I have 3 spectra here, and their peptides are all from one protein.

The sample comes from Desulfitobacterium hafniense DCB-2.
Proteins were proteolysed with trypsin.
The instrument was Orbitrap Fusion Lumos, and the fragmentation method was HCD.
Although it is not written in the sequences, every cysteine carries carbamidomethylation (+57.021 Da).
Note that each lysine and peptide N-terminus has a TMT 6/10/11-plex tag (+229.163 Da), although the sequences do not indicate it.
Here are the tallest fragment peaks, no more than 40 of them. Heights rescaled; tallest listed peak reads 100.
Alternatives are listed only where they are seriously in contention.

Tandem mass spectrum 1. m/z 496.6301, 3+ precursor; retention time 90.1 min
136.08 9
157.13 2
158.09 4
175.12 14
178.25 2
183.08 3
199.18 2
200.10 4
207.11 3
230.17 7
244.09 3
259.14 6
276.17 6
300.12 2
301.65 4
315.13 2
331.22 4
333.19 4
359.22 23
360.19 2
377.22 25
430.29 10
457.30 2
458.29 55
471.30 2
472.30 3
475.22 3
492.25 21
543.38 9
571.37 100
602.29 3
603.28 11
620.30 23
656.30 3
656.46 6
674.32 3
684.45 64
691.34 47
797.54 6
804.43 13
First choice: EVLLIAQDTTR
Conf.: 0.99
Also possible: nothing close
Peak identities:
- y1, 175.12
- y2, 276.17
- y3, 377.22
- y4, 492.25
- y5, 620.30
- y6, 691.34
- y7, 804.43
- b1, 359.22
- b2, 458.29
- b3, 571.37
- b4, 684.45
- b5, 797.54
- y1-17, 158.09
- y2-17, 259.14
- y3-17, 360.19
- y4-17, 475.22
- y5-18, 602.29
- y5-17, 603.28
- y5-18^2+, 301.65
- y6-17, 674.32
- a1, 331.22
- a2, 430.29
- a3, 543.38
- a4, 656.46
- int(AQ), 200.10
- int(QD), 244.09
- int(AQD), 315.13
- tag ion, 230.17

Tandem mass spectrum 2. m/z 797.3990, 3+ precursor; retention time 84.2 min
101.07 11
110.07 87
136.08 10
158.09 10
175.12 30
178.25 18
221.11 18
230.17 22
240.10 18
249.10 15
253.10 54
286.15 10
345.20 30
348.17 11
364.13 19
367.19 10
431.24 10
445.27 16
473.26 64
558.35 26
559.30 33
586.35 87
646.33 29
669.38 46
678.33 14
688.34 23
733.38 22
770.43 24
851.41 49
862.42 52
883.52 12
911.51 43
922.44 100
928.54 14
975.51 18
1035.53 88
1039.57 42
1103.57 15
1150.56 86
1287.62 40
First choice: DQLM[Oxidation]ELQHDIAYEQQQR
Conf.: 0.99
Also possible: nothing close
Peak identities:
- y1, 175.12
- y3, 431.24
- y4, 559.30
- y5, 688.34
- y6, 851.41
- y7, 922.44
- y8, 1035.53
- y9, 1150.56
- y10, 1287.62
- b1, 345.20
- b2, 473.26
- b3, 586.35
- b4, 733.38
- b5, 862.42
- b6, 975.51
- b7, 1103.57
- b9^2+, 678.33
- y1-17, 158.09
- y2-17, 286.15
- b4-64, 669.38
- b6-64, 911.51
- b7-64, 1039.57
- a2, 445.27
- a3, 558.35
- int(HD), 253.10
- Q immonium, 101.07
- H immonium, 110.07
- Y immonium, 136.08
- tag ion, 230.17

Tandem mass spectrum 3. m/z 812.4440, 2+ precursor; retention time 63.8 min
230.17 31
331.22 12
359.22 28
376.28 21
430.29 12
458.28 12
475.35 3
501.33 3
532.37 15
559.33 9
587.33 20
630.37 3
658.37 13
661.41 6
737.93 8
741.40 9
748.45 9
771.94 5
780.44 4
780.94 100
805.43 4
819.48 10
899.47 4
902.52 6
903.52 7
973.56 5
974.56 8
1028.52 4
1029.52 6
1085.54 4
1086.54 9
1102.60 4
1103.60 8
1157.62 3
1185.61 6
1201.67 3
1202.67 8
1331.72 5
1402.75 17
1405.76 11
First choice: EVEAM[Oxidation]ASEGVK
Conf.: 0.99
Also possible: nothing close
Peak identities:
- y1, 376.28
- y2, 475.35
- y3, 532.37
- y4, 661.41
- y5, 748.45
- y6, 819.48
- b1, 359.22
- b2, 458.28
- b3, 587.33
- b4, 658.37
- y7-64, 902.52
- y8-64, 973.56
- y9-64, 1102.60
- y10-64, 1201.67
- b5-64, 741.40
- b7-64, 899.47
- b8-64, 1028.52
- b9-64, 1085.54
- a1, 331.22
- a2, 430.29
- a3, 559.33
- a4, 630.37
- prec-64^2+, 780.44
- tag ion, 230.17
- y7-64 isotope, 903.52

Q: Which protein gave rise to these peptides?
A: Ribosomal protein uS12 methylthiotransferase RimO (rimO, Q24W37).

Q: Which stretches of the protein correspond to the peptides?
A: EVEAMASEGVK (186-196), EVLLIAQDTTR (197-207), DQLMELQHDIAYEQQQR (363-379).

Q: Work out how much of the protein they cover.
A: The sequence coverage is 39 of 445 residues, equal to 9%.